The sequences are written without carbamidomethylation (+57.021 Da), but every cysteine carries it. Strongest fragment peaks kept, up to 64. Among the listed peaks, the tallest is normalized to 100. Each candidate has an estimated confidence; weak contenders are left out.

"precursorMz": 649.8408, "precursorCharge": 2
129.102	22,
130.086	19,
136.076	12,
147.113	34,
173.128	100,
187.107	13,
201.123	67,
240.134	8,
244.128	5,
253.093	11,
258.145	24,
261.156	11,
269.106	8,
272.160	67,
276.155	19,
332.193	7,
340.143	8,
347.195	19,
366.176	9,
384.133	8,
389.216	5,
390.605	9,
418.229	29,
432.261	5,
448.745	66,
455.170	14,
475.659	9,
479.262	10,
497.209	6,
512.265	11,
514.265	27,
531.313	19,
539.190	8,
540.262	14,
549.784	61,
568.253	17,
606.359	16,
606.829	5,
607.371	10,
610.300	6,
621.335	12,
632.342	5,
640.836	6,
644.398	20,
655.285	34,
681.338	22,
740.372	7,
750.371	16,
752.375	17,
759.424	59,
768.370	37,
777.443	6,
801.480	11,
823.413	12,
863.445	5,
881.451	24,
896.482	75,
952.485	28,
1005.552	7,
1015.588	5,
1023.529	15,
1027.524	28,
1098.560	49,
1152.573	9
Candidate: SIAMHDIIAAEK
ID confidence: 99%
Formula: C56H95N15O18S; Theoretical neutral mass: 1297.6700 Da; Precursor error: -2.3 ppm; Order not fixed by the main ion series: S1-I2
Fragment matches: 147.113 y1 | 276.155 y2 | 347.195 y3 | 418.229 y4 | 531.313 y5 | 644.398 y6 | 759.424 y7 | 896.482 y8 | 448.745 y8++ | 1027.524 y9 | 514.265 y9++ | 1098.560 y10 | 549.784 y10++ | 201.123 b2 | 272.160 b3 | 540.262 b5 | 655.285 b6 | 768.370 b7 | 881.451 b8 | 952.485 b9 | 1023.529 b10 | 512.265 b10++ | 1152.573 b11 | 129.102 y1-H2O | 130.086 y1-NH3 | 258.145 y2-H2O | 863.445 b8-H2O | 173.128 a2 | 740.372 a7 | 640.836 prec-H2O++ | 253.093 int HD | 269.106 int MH | 340.143 int AMH | 366.176 int HDI | 384.133 int MHD | 455.170 int AMHD | 479.262 int HDII

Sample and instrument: The biological material was derived from Homo sapiens. Sample conditions: run type: fraction series; strain: HEK293; material: cells; fraction: 09. Fragmented using HCD.